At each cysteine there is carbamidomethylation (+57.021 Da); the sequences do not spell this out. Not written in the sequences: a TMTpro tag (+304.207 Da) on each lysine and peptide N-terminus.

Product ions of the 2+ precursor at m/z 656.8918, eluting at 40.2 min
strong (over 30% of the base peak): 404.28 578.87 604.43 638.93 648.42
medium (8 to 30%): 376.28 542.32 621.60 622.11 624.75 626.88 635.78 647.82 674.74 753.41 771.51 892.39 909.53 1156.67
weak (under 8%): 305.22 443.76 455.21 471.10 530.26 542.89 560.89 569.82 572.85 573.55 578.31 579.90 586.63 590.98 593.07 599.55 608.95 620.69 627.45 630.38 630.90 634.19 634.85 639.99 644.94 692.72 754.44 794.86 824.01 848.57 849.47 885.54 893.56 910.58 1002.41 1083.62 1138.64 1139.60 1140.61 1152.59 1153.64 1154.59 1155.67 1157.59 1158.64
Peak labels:
* 542.32 = y5
* 909.53 = y9
* 404.28 = b1
* 771.51 = b5
* 1138.64 = b9
* 892.39 = y9-NH3
* 753.41 = b5-H2O
* 376.28 = a1
* 530.26 = a3
* 647.82 = p-H2O^2
* 893.56 = y9-NH3+i
* 910.58 = y9+i
* 1139.60 = b9+i
Peptide: VPGGRPNVGR
Estimated probability: 90%
Modified residues: only the fixed ones
Chemical formula: C50[13C]7H98N18[15N]2O15
Monoisotopic mass: 1311.7696 Da
Share of listed intensity explained: 20%
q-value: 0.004

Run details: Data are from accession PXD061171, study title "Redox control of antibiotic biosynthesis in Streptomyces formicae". Source organism: Streptomyces formicae. Recorded for this sample: material: whole-cell biomass; medium: SFM agar; time: 5 days growth. Digestion was done with trypsin. Acquisition: CID on Orbitrap Eclipse. MS2 resolution: low (0.5 m/z tolerance).